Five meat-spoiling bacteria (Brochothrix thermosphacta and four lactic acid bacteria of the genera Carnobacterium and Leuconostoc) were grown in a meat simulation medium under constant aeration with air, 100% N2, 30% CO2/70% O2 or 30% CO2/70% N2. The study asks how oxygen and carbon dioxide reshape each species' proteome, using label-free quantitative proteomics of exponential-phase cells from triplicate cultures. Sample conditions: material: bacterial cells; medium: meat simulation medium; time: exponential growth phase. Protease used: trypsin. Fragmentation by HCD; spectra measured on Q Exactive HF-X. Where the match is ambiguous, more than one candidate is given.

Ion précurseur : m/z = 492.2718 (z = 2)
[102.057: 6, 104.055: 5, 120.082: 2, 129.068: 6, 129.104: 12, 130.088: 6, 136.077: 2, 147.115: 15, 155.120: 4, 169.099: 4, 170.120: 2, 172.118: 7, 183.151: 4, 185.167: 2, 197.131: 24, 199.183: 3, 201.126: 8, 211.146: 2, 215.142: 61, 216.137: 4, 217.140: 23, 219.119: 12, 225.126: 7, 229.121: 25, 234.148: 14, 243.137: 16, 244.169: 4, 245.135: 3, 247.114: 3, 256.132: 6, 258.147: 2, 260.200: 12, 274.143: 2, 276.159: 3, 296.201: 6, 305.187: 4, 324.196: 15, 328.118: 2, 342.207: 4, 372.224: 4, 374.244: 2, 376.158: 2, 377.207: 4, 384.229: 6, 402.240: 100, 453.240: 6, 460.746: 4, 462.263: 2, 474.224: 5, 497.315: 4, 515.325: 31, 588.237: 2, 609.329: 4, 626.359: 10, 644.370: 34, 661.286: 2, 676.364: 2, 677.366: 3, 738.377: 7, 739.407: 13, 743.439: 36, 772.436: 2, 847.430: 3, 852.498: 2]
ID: MITTYNLK
Match confidence: 90%
Modifications: none
Elemental formula: C44H74N10O13S
Precursor mass error: +13.5 ppm
Explained intensity: 15%
Cleavages seen: 5 of 7
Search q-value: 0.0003
Peak labels:
a2 217.140
y1 147.115
y6 739.407
y1-H2O 129.104
y2 260.200
y1-NH3 130.088
Imm-M 104.055
b2 245.135
Imm-Y 136.077
y7 852.498
y3 374.244
Further peaks fit a co-eluting peptide: M[+15.9949]VEFSDIK (2+, m/z 492.74): b2 247.114, b3 376.158, y4 462.263, y5 609.329, y6 738.377